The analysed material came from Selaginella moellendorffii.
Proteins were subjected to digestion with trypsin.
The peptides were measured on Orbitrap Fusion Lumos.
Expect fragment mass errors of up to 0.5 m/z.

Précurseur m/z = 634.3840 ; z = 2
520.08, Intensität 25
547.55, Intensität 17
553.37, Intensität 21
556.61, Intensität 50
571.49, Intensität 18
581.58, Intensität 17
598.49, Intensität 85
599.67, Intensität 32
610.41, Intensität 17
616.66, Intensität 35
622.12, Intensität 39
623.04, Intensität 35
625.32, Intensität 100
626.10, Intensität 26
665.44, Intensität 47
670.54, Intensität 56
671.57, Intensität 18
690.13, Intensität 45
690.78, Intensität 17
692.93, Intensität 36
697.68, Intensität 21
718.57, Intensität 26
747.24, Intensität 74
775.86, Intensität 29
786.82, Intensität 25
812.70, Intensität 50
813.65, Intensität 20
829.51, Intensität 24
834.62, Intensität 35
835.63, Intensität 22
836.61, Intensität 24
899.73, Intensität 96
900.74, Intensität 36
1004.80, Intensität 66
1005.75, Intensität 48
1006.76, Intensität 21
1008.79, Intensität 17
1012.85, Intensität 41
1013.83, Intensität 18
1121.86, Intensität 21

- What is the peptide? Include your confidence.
  GVVLSDVPQILK
Reliability: very high, 99%

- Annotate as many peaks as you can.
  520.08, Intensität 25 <unknown>
547.55, Intensität 17 <y10-H2O²⁺>
553.37, Intensität 21 <unknown>
556.61, Intensität 50 <y10²⁺>
571.49, Intensität 18 <b6>
581.58, Intensität 17 <y5-NH3>
598.49, Intensität 85 <y5>
599.67, Intensität 32 <y5 M+1>
610.41, Intensität 17 <unknown>
616.66, Intensität 35 <unknown>
622.12, Intensität 39 <unknown>
623.04, Intensität 35 <unknown>
625.32, Intensität 100 <precursor-H2O²⁺>
626.10, Intensität 26 <unknown>
665.44, Intensität 47 <unknown>
670.54, Intensität 56 <b7>
671.57, Intensität 18 <b7 M+1>
690.13, Intensität 45 <unknown>
690.78, Intensität 17 <unknown>
692.93, Intensität 36 <unknown>
697.68, Intensität 21 <y6>
718.57, Intensität 26 <unknown>
747.24, Intensität 74 <unknown>
775.86, Intensität 29 <unknown>
786.82, Intensität 25 <unknown>
812.70, Intensität 50 <y7>
813.65, Intensität 20 <y7 M+1>
829.51, Intensität 24 <unknown>
834.62, Intensität 35 <unknown>
835.63, Intensität 22 <unknown>
836.61, Intensität 24 <unknown>
899.73, Intensität 96 <y8>
900.74, Intensität 36 <y8 M+1>
1004.80, Intensität 66 <unknown>
1005.75, Intensität 48 <unknown>
1006.76, Intensität 21 <unknown>
1008.79, Intensität 17 <b10>
1012.85, Intensität 41 <y9>
1013.83, Intensität 18 <y9 M+1>
1121.86, Intensität 21 <b11>

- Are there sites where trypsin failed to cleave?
  Count: 0.